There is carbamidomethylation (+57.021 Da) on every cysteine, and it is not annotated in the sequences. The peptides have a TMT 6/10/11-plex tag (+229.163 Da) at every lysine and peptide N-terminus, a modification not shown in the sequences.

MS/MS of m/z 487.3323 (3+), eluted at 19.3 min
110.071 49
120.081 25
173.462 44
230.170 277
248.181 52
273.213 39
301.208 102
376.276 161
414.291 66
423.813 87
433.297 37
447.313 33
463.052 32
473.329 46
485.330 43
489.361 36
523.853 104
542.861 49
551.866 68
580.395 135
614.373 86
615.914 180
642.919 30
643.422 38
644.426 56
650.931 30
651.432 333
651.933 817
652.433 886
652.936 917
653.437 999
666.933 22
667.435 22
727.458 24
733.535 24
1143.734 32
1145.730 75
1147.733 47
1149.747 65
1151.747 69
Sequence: AIAEIKK
Assignment confidence: fair, 75%
Other possibilities: ALAEIKK (speculative, 15%)
Leucine and isoleucine cannot be told apart here.
Peak labels (top candidate):
mz,ion
376.28,y1
733.54,y2
423.81,y3^2
523.85,y5^2
580.40,y6^2
301.21,b1
414.29,b2
485.33,b3
614.37,b4
727.46,b5
542.86,b6^2
273.21,a1
230.17,intact tag

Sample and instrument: Sample organism: Homo sapiens. Recorded for this sample: material: sperm from semen; clinical group: normal. Digestion of the proteins employed trypsin. Precursors were fragmented using HCD; instrument: Orbitrap Fusion.